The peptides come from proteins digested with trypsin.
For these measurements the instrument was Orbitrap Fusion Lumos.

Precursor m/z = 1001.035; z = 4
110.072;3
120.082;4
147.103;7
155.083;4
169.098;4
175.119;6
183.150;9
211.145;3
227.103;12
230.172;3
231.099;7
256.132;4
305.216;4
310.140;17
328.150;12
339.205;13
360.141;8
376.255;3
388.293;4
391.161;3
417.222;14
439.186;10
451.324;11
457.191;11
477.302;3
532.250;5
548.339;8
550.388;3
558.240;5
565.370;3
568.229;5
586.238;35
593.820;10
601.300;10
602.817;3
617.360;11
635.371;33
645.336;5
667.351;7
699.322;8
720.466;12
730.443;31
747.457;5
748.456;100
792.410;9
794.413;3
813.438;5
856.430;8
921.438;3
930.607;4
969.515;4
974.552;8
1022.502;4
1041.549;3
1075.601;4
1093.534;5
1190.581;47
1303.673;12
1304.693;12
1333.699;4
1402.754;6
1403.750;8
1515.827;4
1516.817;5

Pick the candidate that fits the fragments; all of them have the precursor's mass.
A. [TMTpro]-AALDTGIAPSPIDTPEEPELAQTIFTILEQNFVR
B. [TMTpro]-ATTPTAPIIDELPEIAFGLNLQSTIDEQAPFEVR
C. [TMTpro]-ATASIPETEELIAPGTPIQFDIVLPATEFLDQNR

Option C. The b and y ion matches total 3 for A, 3 for B and 20 for C.

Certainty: 99%
Ion assignments: 120.082 -> imm F, 155.083 -> PG internal, 169.098 -> AP internal, 175.119 -> y1, 183.150 -> IP-CO internal, 211.145 -> IP internal, 227.103 -> PE internal, 231.099 -> ET internal, 256.132 -> PGT internal, 305.216 -> whole tag, 310.140 -> PET-H2O internal, 328.150 -> PET internal, 339.205 -> PIQ internal, 360.141 -> ETE internal, 376.255 -> b1, 391.161 -> QFD internal, 417.222 -> y3, 477.302 -> b2, 532.250 -> y4, 548.339 -> b3, 586.238 -> PETEE internal, 601.300 -> PIQFD internal, 617.360 -> b4-H2O, 635.371 -> b4, 645.336 -> y5, 699.322 -> PETEEL internal, 720.466 -> a5, 730.443 -> b5-H2O, 748.456 -> b5, 792.410 -> y6, 921.438 -> y7, 974.552 -> b7, 1022.502 -> y8, 1075.601 -> b8, 1093.534 -> y9, 1190.581 -> y10, 1303.673 -> y11, 1333.699 -> b10, 1402.754 -> y12, 1403.750 -> y12 iso1, 1515.827 -> y13, 1516.817 -> y13 iso1